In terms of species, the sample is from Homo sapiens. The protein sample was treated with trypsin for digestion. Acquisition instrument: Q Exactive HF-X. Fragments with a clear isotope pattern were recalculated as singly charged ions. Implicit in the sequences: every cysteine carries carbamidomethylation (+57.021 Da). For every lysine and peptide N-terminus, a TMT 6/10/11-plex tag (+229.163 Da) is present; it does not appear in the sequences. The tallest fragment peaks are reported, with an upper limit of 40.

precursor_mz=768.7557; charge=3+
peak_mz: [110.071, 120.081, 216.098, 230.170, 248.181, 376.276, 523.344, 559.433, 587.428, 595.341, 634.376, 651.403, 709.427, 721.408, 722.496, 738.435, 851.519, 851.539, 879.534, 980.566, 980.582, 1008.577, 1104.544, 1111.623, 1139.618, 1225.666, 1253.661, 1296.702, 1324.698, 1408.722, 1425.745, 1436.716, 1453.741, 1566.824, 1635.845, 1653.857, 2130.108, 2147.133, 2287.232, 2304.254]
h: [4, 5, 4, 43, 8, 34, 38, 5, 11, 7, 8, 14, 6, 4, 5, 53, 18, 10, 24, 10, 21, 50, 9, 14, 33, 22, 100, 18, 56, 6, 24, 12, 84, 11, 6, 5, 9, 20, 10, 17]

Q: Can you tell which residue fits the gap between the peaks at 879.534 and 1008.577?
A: With a residue mass of 129.043, glutamate (E) matches the gap of 129.043.

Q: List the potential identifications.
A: KYEEMNAEISQFK
Confidence: 0.99

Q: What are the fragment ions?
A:
y1: 376.28
y2: 523.34
y3: 651.40
y4: 738.44
y5: 851.52
y6: 980.57
b1: 587.43
b3: 879.53
b4: 1008.58
b5: 1139.62
b6: 1253.66
b7: 1324.70
b8: 1453.74
b9: 1566.82
b10: 1653.86
y3-NH3: 634.38
y4-NH3: 721.41
b8-NH3: 1436.72
b10-H2O: 1635.85
a1: 559.43
a2: 722.50
a3: 851.54
a4: 980.58
a5: 1111.62
a6: 1225.67
a7: 1296.70
a8: 1425.75
precursor: 2304.25
internal SQ: 216.10
imm. F: 120.08
cleaved tag: 230.17

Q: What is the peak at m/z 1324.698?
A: The peak at m/z 1324.698 is assigned to b7, which represents the first 7 residues (KYEEMNA), charge 1+.